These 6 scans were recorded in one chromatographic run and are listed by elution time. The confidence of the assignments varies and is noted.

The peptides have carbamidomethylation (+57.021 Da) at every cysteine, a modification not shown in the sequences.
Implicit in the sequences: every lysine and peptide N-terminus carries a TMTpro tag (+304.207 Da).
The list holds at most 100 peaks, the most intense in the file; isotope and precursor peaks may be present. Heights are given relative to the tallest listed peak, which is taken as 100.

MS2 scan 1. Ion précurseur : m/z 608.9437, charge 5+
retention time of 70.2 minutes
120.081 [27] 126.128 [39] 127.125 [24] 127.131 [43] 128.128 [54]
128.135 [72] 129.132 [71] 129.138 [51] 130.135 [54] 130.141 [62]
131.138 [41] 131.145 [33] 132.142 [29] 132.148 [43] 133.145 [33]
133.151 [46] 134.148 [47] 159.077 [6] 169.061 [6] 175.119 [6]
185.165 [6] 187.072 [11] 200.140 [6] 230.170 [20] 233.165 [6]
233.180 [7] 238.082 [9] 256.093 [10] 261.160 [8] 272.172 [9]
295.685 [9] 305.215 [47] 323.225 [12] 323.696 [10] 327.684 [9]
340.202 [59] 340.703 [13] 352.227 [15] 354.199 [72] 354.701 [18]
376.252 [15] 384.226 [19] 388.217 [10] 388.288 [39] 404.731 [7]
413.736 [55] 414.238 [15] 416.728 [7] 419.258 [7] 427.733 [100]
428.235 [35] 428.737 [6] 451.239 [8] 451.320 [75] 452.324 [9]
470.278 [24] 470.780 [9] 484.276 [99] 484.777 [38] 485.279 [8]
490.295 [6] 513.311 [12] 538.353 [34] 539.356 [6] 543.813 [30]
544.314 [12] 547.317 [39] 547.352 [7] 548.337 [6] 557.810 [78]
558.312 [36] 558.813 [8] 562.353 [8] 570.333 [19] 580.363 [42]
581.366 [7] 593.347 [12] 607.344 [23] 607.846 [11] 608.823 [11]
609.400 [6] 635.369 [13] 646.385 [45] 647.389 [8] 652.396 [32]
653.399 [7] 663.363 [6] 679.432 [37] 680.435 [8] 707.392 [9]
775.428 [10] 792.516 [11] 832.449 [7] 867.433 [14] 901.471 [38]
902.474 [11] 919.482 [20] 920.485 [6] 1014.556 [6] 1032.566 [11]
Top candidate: AHGHFLFVVGEDDKNLNSK picked at isotope +1, confident, 99%
Modified residues: only the fixed ones
Chemical formula: C119[13C]21H218N30[15N]6O38
Calculated mass: 3038.6759 Da
Protein: Bile acid-CoA:amino acid N-acyltransferase (Baat, Q63276)
Order taken from the database: V8-L16
Interpreted peaks: {"120.081": "imm F", "126.128": "tag reporter", "127.125": "tag reporter", "127.131": "tag reporter", "128.128": "tag reporter", "128.135": "tag reporter", "129.132": "tag reporter", "129.138": "tag reporter", "130.135": "tag reporter", "130.141": "tag reporter", "131.138": "tag reporter", "131.145": "tag reporter", "132.142": "tag reporter", "132.148": "tag reporter", "133.145": "tag reporter", "133.151": "tag reporter", "134.148": "tag reporter", "305.215": "whole tag", "354.199": "b4++", "354.701": "b4++ isotope", "376.252": "b1+", "427.733": "b5++", "428.235": "b5++ isotope", "428.737": "b5++ 2nd isotope", "451.320": "y1+", "452.324": "y1+ isotope", "484.276": "b6++", "484.777": "b6++ isotope", "485.279": "b6++ 2nd isotope", "513.311": "b2+", "538.353": "y2+", "539.356": "y2+ isotope", "557.810": "b7++", "558.312": "b7++ isotope", "558.813": "b7++ 2nd isotope", "570.333": "b3+", "635.369": "y3-NH3+", "652.396": "y3+", "653.399": "y3+ isotope", "663.363": "DDK internal", "707.392": "b4+"}

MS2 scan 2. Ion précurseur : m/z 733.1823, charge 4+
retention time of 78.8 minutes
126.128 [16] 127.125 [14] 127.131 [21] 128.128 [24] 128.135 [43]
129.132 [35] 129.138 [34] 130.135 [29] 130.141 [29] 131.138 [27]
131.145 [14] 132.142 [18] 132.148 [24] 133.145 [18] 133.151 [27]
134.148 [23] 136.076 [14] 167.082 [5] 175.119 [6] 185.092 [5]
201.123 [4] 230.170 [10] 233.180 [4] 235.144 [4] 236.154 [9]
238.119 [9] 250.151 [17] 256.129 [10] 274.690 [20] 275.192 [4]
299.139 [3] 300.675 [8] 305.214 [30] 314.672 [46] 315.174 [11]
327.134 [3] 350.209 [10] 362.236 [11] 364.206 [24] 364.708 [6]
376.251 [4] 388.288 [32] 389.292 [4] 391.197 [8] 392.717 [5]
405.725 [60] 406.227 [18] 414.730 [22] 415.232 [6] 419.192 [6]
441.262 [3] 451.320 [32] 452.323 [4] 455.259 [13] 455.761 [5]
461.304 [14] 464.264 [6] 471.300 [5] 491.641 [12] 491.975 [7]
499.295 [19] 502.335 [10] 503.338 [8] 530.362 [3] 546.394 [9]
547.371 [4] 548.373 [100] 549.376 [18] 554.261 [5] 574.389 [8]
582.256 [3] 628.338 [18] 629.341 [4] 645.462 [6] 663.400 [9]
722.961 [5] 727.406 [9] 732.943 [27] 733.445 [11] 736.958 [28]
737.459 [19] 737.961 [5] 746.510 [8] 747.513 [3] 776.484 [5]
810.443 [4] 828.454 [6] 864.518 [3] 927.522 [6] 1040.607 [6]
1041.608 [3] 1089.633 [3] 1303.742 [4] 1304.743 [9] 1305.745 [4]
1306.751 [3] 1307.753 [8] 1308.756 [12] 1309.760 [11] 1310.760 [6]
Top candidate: GHEVTVLKPSAYYVLDPK picked at isotope +1, confident, 99%
Modified residues: only the fixed ones
Chemical formula: C118[13C]21H221N25[15N]6O36
Calculated mass: 2927.6942 Da
Order taken from the database: P9-A11, Y12-V14
Interpreted peaks: {"126.128": "tag reporter", "127.125": "tag reporter", "127.131": "tag reporter", "128.128": "tag reporter", "128.135": "tag reporter", "129.132": "tag reporter", "129.138": "tag reporter", "130.135": "tag reporter", "130.141": "tag reporter", "131.138": "tag reporter", "131.145": "tag reporter", "132.142": "tag reporter", "132.148": "tag reporter", "133.145": "tag reporter", "133.151": "tag reporter", "134.148": "tag reporter", "136.076": "imm Y", "167.082": "PS-H2O internal", "185.092": "PS internal", "201.123": "VT internal", "238.119": "PSA-H2O internal", "250.151": "b2++", "256.129": "PSA internal", "274.690": "y2++", "275.192": "y2++ isotope", "299.139": "YY-CO internal", "305.214": "whole tag", "314.672": "b3++", "315.174": "b3++ isotope", "327.134": "YY internal", "362.236": "b1+", "364.206": "b4++", "364.708": "b4++ isotope", "405.725": "b5-H2O++", "406.227": "b5-H2O++ isotope", "414.730": "b5++", "415.232": "b5++ isotope", "419.192": "PSAY internal", "451.320": "y1+", "452.323": "y1+ isotope", "455.259": "b6-H2O++", "455.761": "b6-H2O++ isotope", "464.264": "b6++", "471.300": "a2+", "491.641": "b8+++", "491.975": "b8+++ isotope", "499.295": "b2+", "530.362": "y2-H2O+", "546.394": "LK internal", "548.373": "y2+", "549.376": "y2+ isotope", "582.256": "PSAYY internal", "628.338": "b3+", "629.341": "b3+ isotope", "645.462": "VLK internal", "663.400": "y3+", "727.406": "b4+", "736.958": "b8++", "737.459": "b8++ isotope", "737.961": "b8++ 2nd isotope", "746.510": "TVLK internal", "747.513": "TVLK internal isotope", "776.484": "y4+", "810.443": "b5-H2O+", "828.454": "b5+", "864.518": "b11++", "927.522": "b6+", "1040.607": "b7+", "1041.608": "b7+ isotope"}

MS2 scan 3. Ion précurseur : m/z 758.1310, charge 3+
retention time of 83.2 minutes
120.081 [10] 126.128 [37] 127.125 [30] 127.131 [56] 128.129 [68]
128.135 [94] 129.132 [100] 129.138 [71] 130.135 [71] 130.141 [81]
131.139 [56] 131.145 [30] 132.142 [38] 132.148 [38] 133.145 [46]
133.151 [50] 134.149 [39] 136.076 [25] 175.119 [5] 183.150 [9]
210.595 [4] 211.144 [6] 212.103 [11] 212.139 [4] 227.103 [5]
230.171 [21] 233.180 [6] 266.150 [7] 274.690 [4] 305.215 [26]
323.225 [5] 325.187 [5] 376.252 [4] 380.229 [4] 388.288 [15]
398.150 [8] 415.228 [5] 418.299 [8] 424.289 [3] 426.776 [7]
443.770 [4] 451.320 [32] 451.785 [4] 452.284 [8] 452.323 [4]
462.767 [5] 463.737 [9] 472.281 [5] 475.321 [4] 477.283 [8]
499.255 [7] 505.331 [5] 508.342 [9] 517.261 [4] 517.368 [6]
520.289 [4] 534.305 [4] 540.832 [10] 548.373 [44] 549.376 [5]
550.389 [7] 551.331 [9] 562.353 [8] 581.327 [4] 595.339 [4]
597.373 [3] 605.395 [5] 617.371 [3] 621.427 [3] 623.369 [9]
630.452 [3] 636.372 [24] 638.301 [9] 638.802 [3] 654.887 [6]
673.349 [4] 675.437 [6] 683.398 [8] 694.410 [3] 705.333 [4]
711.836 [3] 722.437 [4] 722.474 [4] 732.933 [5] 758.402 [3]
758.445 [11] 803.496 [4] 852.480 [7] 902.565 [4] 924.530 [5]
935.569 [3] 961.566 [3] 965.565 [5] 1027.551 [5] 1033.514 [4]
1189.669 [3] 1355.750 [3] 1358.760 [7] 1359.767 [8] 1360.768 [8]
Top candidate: KDVEIN[+0.9840]GVFIPK, confident, 99%
Modified residues: deamidation on N6
Chemical formula: C87[13C]21H177N17[15N]6O28
Calculated mass: 2271.3660 Da
Order taken from the database: K1-D2, V3-E4, F9-I10
Interpreted peaks: {"120.081": "imm F", "126.128": "tag reporter", "127.125": "tag reporter", "127.131": "tag reporter", "128.129": "tag reporter", "128.135": "tag reporter", "129.132": "tag reporter", "129.138": "tag reporter", "130.135": "tag reporter", "130.141": "tag reporter", "131.139": "tag reporter", "131.145": "tag reporter", "132.142": "tag reporter", "132.148": "tag reporter", "133.145": "tag reporter", "133.151": "tag reporter", "134.149": "tag reporter", "274.690": "y2++", "305.215": "whole tag", "426.776": "b2++", "451.320": "y1+", "452.323": "y1+ isotope", "540.832": "b4++", "548.373": "y2+", "549.376": "y2+ isotope", "597.373": "b5++", "654.887": "b6++", "683.398": "b7++", "732.933": "b8++"}

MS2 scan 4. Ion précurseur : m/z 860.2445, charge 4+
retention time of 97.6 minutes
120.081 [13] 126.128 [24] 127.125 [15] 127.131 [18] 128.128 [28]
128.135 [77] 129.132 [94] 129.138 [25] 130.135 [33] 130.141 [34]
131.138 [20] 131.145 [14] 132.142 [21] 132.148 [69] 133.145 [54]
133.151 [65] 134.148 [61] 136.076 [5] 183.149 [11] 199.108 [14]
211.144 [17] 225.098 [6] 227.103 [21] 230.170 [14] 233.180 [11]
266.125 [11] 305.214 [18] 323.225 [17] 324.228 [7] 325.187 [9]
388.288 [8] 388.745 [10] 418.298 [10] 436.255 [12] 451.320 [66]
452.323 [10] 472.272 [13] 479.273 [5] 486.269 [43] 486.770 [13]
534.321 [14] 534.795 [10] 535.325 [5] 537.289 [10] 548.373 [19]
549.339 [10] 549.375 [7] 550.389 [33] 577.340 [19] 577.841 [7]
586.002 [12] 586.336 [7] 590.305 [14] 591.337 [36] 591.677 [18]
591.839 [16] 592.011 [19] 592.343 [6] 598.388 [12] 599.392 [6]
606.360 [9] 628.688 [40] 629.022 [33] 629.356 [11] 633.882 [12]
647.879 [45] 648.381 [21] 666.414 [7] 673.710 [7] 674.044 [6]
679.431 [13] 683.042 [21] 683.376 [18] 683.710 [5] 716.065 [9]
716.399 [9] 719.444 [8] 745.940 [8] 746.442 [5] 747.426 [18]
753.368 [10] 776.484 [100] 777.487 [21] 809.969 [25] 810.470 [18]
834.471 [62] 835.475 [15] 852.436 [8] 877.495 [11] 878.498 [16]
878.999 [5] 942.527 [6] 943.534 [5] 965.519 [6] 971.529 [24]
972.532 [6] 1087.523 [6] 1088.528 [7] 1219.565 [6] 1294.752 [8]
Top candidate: MIGLDHPLIPVQHQYVITSTIPEVK picked at isotope +1, confident, 99%
Modified residues: only the fixed ones
Chemical formula: C146[13C]14H260N34[15N]4O42S
Calculated mass: 3435.9449 Da
Protein: Dimethylglycine dehydrogenase, mitochondrial (Dmgdh, A0A0G2K9Y2)
Order taken from the database: P10-V11, I17-I21
Interpreted peaks: {"126.128": "tag reporter", "127.125": "tag reporter", "127.131": "tag reporter", "128.128": "tag reporter", "128.135": "tag reporter", "129.132": "tag reporter", "129.138": "tag reporter", "130.135": "tag reporter", "130.141": "tag reporter", "131.138": "tag reporter", "131.145": "tag reporter", "132.142": "tag reporter", "132.148": "tag reporter", "133.145": "tag reporter", "133.151": "tag reporter", "134.148": "tag reporter", "136.076": "imm Y", "183.149": "PL-CO internal", "199.108": "PE-CO internal", "211.144": "PL internal", "227.103": "PE internal", "266.125": "QH internal", "305.214": "whole tag", "324.228": "PLI internal", "325.187": "PVQ internal", "388.745": "y4++", "436.255": "b1+", "451.320": "y1+", "452.323": "y1+ isotope", "486.269": "b6++", "486.770": "b6++ isotope", "534.795": "b7++", "549.339": "b2+", "550.389": "y2+", "586.002": "b13+++", "586.336": "b13+++ isotope", "590.305": "PVQHQ internal", "591.337": "b8++", "591.839": "b8++ isotope", "592.343": "b8++ 2nd isotope", "606.360": "b3+", "628.688": "b14+++", "629.022": "b14+++ isotope", "629.356": "b14+++ 2nd isotope", "647.879": "b9++", "648.381": "b9++ isotope", "679.431": "y3+", "683.042": "b15+++", "683.376": "b15+++ isotope", "683.710": "b15+++ 2nd isotope", "716.065": "b16+++", "716.399": "b16+++ isotope", "719.444": "b4+", "745.940": "b11++", "746.442": "b11++ isotope", "753.368": "PVQHQY internal", "776.484": "y4+", "777.487": "y4+ isotope", "809.969": "b12++", "810.470": "b12++ isotope", "834.471": "b5+", "835.475": "b5+ isotope", "878.498": "b13++", "878.999": "b13++ isotope", "942.527": "b14++", "943.534": "a6+", "971.529": "b6+", "972.532": "b6+ isotope", "1294.752": "b9+"}

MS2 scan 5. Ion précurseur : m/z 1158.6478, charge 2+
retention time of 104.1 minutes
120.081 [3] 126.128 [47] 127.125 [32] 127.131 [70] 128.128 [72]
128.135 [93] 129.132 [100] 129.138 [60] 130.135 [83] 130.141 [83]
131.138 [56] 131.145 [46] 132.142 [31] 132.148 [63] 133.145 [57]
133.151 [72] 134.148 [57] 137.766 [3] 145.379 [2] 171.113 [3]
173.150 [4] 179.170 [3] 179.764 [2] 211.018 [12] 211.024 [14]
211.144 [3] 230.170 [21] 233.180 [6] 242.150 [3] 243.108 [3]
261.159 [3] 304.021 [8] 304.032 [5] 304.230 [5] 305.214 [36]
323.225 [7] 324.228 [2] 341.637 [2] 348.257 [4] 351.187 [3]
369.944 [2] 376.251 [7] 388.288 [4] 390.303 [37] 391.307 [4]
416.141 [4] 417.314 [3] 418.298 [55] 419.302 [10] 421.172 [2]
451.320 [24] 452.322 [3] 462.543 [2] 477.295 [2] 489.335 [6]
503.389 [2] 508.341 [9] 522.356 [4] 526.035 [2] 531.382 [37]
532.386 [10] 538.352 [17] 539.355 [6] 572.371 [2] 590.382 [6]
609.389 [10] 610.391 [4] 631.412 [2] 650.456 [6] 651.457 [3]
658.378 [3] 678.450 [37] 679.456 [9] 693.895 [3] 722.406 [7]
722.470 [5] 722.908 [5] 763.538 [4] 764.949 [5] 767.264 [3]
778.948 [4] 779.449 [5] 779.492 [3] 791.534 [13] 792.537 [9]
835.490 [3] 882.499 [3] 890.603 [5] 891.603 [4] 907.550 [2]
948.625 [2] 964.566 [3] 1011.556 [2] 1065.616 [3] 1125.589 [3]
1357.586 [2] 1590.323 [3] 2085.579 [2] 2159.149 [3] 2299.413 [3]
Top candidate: ILFIVGENDQCLASK picked at isotope +1, likely, 75% / ILFIVGEN[+0.9840]DQCLASK, unlikely, 15% / ILFIVGENDQ[+0.9840]CLASK, unlikely, 5%
Interpreted peaks for the leading candidate: {"120.081": "imm F", "126.128": "tag reporter", "127.125": "tag reporter", "127.131": "tag reporter", "128.128": "tag reporter", "128.135": "tag reporter", "129.132": "tag reporter", "129.138": "tag reporter", "130.135": "tag reporter", "130.141": "tag reporter", "131.138": "tag reporter", "131.145": "tag reporter", "132.142": "tag reporter", "132.148": "tag reporter", "133.145": "tag reporter", "133.151": "tag reporter", "134.148": "tag reporter", "261.159": "LF internal", "305.214": "whole tag", "390.303": "a1+", "391.307": "a1+ isotope", "416.141": "GEND internal", "418.298": "b1+", "419.302": "b1+ isotope", "451.320": "y1+", "452.322": "y1+ isotope", "503.389": "a2+", "531.382": "b2+", "532.386": "b2+ isotope", "538.352": "y2+", "539.355": "y2+ isotope", "609.389": "y3+", "610.391": "y3+ isotope", "650.456": "a3+", "651.457": "a3+ isotope", "678.450": "b3+", "679.456": "b3+ isotope", "722.470": "y4+", "763.538": "a4+", "791.534": "b4+", "792.537": "b4+ isotope", "882.499": "y5+", "890.603": "b5+", "891.603": "b5+ isotope", "1125.589": "y7+"}

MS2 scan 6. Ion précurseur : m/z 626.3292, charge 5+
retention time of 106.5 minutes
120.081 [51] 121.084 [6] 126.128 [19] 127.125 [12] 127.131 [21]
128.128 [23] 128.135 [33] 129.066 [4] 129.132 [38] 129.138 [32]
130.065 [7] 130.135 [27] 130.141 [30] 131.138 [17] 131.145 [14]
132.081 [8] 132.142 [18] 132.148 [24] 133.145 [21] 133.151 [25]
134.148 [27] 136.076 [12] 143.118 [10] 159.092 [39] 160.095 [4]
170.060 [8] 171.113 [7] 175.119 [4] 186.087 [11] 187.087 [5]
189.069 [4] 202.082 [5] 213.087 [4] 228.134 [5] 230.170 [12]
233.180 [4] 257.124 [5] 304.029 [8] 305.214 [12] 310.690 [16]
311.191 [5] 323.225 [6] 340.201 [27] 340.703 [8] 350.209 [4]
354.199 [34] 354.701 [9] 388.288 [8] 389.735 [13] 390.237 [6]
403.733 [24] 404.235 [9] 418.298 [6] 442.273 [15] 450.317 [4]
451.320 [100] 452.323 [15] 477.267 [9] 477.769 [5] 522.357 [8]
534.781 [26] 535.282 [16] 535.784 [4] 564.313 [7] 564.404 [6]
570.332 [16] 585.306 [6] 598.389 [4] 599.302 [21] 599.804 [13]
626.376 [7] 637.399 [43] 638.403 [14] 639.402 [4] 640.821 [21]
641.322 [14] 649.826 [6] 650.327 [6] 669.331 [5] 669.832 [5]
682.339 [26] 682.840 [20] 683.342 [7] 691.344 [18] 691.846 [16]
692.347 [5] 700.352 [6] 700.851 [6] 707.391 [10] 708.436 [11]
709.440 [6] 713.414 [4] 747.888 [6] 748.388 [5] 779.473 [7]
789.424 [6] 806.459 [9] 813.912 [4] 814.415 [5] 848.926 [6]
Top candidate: HQHVFDETTLNSFMGLGQAAWK picked at isotope +2, confident, 98%
Modified residues: only the fixed ones
Chemical formula: C129[13C]14H215N33[15N]4O39S
Calculated mass: 3124.6050 Da
Protein: Fumarylacetoacetase (Fah, P25093)
Order taken from the database: L10-N11, S12-Q18
Interpreted peaks: {"120.081": "imm F", "121.084": "imm F isotope", "126.128": "tag reporter", "127.125": "tag reporter", "127.131": "tag reporter", "128.128": "tag reporter", "128.135": "tag reporter", "129.132": "tag reporter", "129.138": "tag reporter", "130.135": "tag reporter", "130.141": "tag reporter", "131.138": "tag reporter", "131.145": "tag reporter", "132.142": "tag reporter", "132.148": "tag reporter", "133.145": "tag reporter", "133.151": "tag reporter", "134.148": "tag reporter", "143.118": "GL-CO internal", "159.092": "imm W", "160.095": "imm W isotope", "171.113": "GL internal", "186.087": "GQ internal", "189.069": "MG internal", "202.082": "NS internal", "228.134": "LN internal", "257.124": "GQA internal", "305.214": "whole tag", "310.690": "y2-NH3++", "311.191": "y2-NH3++ isotope", "354.199": "b3++", "354.701": "b3++ isotope", "403.733": "b4++", "404.235": "b4++ isotope", "442.273": "b1+", "451.320": "y1+", "452.323": "y1+ isotope", "477.267": "b5++", "477.769": "b5++ isotope", "534.781": "b6++", "535.282": "b6++ isotope", "535.784": "b6++ 2nd isotope", "570.332": "b2+", "599.302": "b7++", "599.804": "b7++ isotope", "637.399": "y2+", "638.403": "y2+ isotope", "639.402": "y2+ 2nd isotope", "640.821": "b8-H2O++", "641.322": "b8-H2O++ isotope", "649.826": "b8++", "650.327": "b8++ isotope", "691.344": "b9-H2O++", "691.846": "b9-H2O++ isotope", "692.347": "b9-H2O++ 2nd isotope", "700.352": "b9++", "700.851": "b9++ isotope", "707.391": "b3+", "708.436": "y3+", "709.440": "y3+ isotope", "747.888": "b10-H2O++", "748.388": "b10-H2O++ isotope", "779.473": "y4+", "806.459": "b4+", "813.912": "b11++", "814.415": "b11++ isotope"}

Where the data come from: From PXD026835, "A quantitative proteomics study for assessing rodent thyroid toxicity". Sample source (organism): Rattus norvegicus. Experimental condition: strain: Wistar (RjHan:WI), male; material: liver; fraction: 1. Protein cleavage by trypsin. These are HCD spectra acquired on Q Exactive HF.